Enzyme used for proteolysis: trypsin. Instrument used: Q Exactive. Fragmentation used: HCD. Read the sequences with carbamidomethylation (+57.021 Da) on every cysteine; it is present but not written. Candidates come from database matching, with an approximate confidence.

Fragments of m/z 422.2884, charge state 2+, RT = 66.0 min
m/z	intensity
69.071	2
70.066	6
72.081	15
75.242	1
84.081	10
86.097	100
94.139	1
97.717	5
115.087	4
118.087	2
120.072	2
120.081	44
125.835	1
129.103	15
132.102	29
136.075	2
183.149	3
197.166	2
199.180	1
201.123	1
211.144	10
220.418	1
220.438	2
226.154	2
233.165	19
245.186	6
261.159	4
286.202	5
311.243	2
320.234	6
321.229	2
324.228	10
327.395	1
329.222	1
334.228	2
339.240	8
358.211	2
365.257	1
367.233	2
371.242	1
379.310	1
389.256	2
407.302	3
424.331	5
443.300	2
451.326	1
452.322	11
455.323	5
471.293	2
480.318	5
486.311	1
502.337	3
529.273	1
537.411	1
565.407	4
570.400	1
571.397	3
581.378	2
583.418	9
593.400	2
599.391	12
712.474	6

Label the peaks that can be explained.
70.066 = immonium P, 84.081 = immonium K-NH3, 86.097 = immonium L/I, 120.081 = immonium F, 132.102 = y1, 183.149 = int. PL-CO, 211.144 = int. PL, 226.154 = int. KP, 233.165 = a2, 245.186 = y2, 261.159 = b2, 324.228 = int. PLL, 339.240 = int. LKP, 371.242 = b3-H2O, 389.256 = b3, 452.322 = int. LKPL, 455.323 = y4, 486.311 = b4, 571.397 = a5, 581.378 = b5-H2O, 583.418 = y5, 599.391 = b5, 712.474 = b6

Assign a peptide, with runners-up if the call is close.
FLKPLLI
Conf.: 90%

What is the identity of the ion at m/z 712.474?
What appears at m/z 712.474 is b6, namely the first 6 residues (FLKPLL), charge 1+.

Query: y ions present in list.
y1, y2, y4 and y5.

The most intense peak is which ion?
The ion immonium L/I gives the peak at m/z 86.097; it corresponds to the immonium ion of leucine or isoleucine.